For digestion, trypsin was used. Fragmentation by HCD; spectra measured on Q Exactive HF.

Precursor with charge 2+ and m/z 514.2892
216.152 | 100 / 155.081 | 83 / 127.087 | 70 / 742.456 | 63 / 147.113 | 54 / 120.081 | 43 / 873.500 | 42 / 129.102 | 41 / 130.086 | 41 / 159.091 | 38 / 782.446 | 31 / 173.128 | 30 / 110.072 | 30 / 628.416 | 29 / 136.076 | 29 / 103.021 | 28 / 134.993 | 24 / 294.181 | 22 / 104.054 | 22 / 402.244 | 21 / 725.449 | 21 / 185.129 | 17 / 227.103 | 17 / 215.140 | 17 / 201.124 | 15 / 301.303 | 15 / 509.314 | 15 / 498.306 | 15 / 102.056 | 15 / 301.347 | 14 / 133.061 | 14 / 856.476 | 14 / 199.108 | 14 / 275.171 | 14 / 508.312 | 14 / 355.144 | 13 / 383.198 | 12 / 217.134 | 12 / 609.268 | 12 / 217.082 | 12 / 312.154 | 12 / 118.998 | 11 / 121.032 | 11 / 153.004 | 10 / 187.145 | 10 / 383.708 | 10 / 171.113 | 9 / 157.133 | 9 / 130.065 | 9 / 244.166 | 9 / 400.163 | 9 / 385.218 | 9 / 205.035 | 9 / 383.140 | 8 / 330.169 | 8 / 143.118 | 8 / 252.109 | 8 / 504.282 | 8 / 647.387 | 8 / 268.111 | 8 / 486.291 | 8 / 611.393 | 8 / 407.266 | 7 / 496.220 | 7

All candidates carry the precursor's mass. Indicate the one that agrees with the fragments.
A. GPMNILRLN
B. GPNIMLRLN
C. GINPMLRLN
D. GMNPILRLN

Option A: GPMNILRLN.

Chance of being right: 0.99
Interpreted peaks:
ion	m/z
y_1	133.061
y_3	402.244
y_5	628.416
y_6	742.456
y_7	873.500
b_2	155.081
b_4	400.163
b_7	782.446
y_3-NH3	385.218
y_4-NH3	498.306
y_5-NH3	611.393
y_7-NH3	856.476
b_3-H2O	268.111
b_4-NH3	383.140
b_5-NH3	496.220
a_2	127.087
immonium M	104.054